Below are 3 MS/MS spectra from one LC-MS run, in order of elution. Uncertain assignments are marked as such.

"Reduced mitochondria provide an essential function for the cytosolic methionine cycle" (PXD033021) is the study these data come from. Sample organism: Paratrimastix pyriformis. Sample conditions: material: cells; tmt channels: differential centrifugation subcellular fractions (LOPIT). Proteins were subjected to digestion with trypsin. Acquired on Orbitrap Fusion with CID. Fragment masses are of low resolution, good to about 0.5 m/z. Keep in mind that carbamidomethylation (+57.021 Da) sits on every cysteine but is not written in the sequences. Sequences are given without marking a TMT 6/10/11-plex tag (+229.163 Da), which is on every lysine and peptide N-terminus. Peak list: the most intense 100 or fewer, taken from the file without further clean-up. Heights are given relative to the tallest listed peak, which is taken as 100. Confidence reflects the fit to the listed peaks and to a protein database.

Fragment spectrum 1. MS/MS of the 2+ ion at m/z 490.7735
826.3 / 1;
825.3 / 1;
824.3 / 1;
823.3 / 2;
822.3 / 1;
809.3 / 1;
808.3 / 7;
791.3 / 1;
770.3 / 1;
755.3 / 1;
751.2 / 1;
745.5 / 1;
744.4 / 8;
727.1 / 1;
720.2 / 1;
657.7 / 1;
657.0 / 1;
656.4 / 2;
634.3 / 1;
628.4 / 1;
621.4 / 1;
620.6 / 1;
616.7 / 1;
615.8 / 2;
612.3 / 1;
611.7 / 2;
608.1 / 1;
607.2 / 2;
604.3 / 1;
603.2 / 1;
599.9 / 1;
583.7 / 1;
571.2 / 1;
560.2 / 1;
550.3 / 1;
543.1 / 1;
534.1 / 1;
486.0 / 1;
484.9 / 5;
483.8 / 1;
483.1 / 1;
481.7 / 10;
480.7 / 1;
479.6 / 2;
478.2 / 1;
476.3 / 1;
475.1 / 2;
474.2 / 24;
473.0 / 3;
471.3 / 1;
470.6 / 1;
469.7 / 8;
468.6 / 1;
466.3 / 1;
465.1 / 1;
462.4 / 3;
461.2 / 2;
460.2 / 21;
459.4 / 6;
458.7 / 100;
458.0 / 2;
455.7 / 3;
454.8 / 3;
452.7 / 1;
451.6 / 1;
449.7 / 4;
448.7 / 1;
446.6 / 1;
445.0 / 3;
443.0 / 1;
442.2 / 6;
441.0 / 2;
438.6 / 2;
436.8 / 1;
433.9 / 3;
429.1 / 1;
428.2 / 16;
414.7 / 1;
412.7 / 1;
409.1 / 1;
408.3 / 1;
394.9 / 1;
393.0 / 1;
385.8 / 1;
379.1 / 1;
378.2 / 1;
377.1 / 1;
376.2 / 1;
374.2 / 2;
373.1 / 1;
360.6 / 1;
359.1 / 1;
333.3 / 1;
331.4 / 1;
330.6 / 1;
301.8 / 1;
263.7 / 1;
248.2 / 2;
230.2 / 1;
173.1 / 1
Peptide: none found

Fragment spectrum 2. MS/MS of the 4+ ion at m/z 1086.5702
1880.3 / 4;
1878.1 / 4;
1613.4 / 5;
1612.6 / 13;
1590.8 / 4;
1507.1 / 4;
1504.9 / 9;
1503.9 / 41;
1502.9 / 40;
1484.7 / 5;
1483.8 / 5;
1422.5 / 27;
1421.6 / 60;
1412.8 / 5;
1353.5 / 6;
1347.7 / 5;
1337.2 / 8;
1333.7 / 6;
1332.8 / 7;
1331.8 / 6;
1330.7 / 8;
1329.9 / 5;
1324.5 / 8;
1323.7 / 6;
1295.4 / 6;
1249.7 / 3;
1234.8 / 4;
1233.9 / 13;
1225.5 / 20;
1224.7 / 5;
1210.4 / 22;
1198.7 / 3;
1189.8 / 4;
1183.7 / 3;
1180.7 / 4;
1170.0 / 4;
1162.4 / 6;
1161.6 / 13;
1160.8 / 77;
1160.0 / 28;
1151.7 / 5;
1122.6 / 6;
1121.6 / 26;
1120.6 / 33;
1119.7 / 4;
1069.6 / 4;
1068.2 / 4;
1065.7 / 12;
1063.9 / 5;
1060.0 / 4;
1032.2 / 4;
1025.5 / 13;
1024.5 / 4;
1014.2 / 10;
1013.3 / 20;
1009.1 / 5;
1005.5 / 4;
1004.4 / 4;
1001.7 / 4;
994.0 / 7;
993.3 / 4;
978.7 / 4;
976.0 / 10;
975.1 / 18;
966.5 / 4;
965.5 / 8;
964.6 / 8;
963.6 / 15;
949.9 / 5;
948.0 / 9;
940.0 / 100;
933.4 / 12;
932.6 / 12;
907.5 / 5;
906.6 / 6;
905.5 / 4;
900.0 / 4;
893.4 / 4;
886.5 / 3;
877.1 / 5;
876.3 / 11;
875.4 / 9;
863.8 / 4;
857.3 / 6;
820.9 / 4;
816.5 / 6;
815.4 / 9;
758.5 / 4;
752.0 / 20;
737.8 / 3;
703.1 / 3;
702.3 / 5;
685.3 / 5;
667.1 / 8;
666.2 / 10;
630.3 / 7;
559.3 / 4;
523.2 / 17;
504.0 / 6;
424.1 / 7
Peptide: not identified

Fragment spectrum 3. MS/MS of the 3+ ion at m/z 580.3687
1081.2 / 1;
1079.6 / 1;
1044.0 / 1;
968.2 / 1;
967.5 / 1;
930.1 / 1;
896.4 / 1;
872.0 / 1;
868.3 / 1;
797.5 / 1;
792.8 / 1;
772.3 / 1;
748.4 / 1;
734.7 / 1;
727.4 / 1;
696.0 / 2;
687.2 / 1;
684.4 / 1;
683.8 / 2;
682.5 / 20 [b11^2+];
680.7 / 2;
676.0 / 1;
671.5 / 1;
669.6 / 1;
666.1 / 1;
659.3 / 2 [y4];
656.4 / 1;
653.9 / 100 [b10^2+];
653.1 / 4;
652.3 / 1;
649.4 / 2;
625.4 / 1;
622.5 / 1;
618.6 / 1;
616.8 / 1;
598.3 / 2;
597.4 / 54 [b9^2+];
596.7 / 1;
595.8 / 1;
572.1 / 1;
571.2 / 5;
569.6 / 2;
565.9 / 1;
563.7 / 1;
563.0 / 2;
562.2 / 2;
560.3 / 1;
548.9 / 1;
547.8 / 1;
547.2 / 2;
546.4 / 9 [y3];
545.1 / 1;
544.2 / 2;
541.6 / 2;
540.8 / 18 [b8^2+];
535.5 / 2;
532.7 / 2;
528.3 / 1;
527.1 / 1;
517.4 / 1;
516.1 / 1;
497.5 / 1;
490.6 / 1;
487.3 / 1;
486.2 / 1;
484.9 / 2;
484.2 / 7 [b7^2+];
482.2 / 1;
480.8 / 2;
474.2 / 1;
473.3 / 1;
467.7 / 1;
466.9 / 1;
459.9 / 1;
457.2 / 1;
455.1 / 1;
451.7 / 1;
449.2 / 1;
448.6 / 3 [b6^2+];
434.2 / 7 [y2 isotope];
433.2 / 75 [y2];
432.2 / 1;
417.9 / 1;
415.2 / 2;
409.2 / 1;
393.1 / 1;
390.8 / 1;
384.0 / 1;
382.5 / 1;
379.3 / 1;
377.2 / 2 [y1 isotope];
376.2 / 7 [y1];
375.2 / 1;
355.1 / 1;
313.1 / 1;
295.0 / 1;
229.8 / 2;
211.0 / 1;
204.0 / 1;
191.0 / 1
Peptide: MPPELVALILGK (prob. 90%)